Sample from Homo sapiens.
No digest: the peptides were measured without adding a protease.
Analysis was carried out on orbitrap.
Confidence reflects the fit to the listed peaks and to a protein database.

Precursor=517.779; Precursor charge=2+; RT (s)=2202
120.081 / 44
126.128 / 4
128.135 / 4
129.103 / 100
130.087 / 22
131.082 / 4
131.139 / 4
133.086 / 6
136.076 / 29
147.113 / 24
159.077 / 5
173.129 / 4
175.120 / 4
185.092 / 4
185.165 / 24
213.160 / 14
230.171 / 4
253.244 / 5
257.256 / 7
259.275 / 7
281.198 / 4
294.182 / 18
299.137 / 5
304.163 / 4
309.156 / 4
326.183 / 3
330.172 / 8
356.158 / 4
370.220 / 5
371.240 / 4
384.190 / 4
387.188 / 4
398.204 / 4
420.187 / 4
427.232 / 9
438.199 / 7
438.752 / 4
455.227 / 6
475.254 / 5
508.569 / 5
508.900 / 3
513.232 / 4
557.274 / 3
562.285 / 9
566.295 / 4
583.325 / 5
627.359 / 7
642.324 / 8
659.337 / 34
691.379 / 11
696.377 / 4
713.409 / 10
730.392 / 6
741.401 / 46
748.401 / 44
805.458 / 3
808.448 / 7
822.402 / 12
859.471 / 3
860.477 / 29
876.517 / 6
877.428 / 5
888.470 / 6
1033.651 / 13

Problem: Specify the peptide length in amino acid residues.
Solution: It contains 9 residues.

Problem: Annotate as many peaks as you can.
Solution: y(1)-H2O+ at 129.103 | y(1)-NH3+ at 130.087 | imm(Y) at 136.076 | y(1)+ at 147.113 | a(2)+ at 185.165 | b(2)+ at 213.160 | y(6)++ at 330.172 | int PSAQ at 384.190 | y(3)-NH3+ at 387.188 | y(4)+ at 475.254 | int PSAQE at 513.232 | y(5)+ at 562.285 | y(6)+ at 659.337 | b(7)-H2O+ at 741.401 | y(7)+ at 822.402

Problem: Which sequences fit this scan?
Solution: VLYPSAQEK
Confidence in the match: very strong

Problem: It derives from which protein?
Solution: 2',5'-phosphodiesterase 12 (PDE12, Q6L8Q7), residues 419 to 427.

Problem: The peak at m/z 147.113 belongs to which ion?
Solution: At m/z 147.113: y(1)+, corresponding to the last residue (K), charge 1+.